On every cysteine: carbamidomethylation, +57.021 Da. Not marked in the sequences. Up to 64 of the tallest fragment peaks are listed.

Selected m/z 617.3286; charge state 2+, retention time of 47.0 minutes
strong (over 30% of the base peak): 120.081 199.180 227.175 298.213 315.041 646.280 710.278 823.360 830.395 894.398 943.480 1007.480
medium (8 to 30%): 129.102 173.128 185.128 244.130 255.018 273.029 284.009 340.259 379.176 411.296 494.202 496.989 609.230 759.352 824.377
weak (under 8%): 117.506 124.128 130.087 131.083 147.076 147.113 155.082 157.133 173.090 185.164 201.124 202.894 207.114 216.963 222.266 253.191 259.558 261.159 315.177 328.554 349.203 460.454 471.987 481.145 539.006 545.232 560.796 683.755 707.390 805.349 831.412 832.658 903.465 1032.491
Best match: ILLALTDDM(+15.99)GR
Certainty: 99%
Not ruled out: n/a
Molecular formula: C52H92N14O18S
Cleavages seen: 7 of 10
Organism: Homo sapiens
Neutral mass: 1232.643 Da
Residues the ladder does not order: M9-R11
What each peak is:
- 157.133: internal LA-CO
- 185.128: internal LA
- 199.180: a2
- 227.175: b2
- 298.213: internal LLA
- 315.177: y3-CH4SO
- 340.259: b3
- 379.176: y3
- 411.296: b4
- 494.202: y4
- 545.232: y5-CH4SO
- 609.230: y5
- 646.280: y6-CH4SO
- 710.278: y6
- 805.349: y7-H2O
- 823.360: y7
- 830.395: y8-CH4SO
- 894.398: y8
- 943.480: y9-CH4SO
- 1007.480: y9

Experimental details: Species of origin: Homo sapiens. Frag. method: HCD.